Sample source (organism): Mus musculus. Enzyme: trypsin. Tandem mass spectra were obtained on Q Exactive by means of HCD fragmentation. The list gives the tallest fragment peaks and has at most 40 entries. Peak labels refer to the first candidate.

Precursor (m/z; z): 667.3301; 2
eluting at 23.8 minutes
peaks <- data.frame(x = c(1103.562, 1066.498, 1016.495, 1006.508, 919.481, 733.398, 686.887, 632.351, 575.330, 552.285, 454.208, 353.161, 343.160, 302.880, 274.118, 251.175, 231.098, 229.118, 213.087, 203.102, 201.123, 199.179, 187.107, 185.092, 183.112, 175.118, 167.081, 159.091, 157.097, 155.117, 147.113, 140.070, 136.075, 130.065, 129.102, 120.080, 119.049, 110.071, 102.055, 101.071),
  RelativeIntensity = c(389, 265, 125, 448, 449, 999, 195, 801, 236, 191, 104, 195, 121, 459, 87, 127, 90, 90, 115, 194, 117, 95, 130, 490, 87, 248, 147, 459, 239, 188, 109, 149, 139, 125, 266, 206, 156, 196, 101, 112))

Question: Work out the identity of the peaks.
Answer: 175.118 y(1) +R; 575.330 y(5); 632.351 y(6) +G; 733.398 y(7) +T; 919.481 y(8) +W; 1006.508 y(9) +S; 1103.562 y(10) +P; 552.285 y(10)++; 231.098 b(2) +ET; 213.087 b(2)-H2O; 102.055 a(1); 203.102 a(2); 157.097 int(PS-CO); 167.081 int(PS-H2O); 185.092 int(PS); 274.118 int(SW); 120.080 immonium F; 159.091 immonium W

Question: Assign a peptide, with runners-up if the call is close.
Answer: ETPSWTGPGFVR
Conf.: confident

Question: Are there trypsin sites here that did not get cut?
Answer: No.

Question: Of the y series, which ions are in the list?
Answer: y1, y5, y6, y7, y8, y9 and y10.